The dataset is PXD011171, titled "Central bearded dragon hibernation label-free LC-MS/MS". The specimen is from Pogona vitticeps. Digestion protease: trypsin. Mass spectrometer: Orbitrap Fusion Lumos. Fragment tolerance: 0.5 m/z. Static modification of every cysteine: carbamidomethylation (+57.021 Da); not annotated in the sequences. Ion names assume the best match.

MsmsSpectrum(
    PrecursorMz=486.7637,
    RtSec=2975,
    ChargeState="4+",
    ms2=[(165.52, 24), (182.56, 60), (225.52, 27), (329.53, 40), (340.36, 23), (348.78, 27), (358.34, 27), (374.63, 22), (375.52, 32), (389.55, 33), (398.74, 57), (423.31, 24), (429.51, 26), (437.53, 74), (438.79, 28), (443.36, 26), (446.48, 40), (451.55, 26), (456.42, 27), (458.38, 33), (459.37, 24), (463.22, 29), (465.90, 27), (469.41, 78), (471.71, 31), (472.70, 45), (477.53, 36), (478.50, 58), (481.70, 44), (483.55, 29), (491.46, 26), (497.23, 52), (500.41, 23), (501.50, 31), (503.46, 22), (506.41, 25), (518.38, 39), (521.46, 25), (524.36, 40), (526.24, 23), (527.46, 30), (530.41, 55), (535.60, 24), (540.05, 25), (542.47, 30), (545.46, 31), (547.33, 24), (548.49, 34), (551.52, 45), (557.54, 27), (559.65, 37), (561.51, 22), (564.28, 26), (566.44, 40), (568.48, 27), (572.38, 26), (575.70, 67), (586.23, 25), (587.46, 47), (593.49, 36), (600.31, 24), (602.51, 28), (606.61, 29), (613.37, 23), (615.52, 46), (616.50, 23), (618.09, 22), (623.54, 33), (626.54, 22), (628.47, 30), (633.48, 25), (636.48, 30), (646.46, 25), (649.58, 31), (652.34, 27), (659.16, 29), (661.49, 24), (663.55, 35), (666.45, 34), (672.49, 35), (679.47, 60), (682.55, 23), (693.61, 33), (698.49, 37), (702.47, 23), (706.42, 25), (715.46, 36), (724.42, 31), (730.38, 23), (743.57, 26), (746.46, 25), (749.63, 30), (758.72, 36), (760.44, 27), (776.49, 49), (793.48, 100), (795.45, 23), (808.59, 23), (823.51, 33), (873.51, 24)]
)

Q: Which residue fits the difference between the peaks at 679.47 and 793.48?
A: The gap amounts to 114.01; the matching residue is asparagine (N) at residue mass 114.04.

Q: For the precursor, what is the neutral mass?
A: 1943.026 Da, i.e. (m/z − 1.00728) × 4.

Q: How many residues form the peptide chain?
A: The peptide is 18 residues long.

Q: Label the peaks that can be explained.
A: y5 = 628.47, y6 +S = 715.46, y12²⁺ = 633.48, b5 = 566.44, b6 +L = 679.47, b6²⁺ = 340.36, b7 +N = 793.48, b11²⁺ = 551.52, b12²⁺ +K = 615.52, b13²⁺ +S = 659.16, b14²⁺ +S = 702.47, b16²⁺ +IV = 808.59, b6-H2O = 661.49

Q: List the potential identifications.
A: SHNKVLNPPGGKSSIVFY
Reliability: 0.99

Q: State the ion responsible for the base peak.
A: m/z 793.48 is due to b7, that is, the first 7 residues (SHNKVLN), charge 1+.

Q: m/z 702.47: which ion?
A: The signal at m/z 702.47 is annotated b14²⁺: the first 14 residues (SHNKVLNPPGGKSS), charge 2+.